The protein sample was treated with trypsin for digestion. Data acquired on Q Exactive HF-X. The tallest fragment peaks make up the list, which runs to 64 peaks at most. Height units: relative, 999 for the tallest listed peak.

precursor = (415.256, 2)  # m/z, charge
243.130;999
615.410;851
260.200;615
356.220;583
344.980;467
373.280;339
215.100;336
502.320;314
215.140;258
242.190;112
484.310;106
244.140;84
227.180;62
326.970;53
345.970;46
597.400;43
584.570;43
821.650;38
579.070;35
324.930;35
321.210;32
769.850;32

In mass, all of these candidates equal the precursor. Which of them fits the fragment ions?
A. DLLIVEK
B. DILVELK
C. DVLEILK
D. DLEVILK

Choose C, DVLEILK. Matched fragment ions of the b and y series: 0 for A, 1 for B, 5 for C and 2 for D.

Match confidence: 98%
Interpreted peaks: 615.410 [y5], 260.200 [y2], 356.220 [int. LEI], 373.280 [y3], 215.100 [b2], 502.320 [y4], 484.310 [y4-H2O], 597.400 [y5-H2O]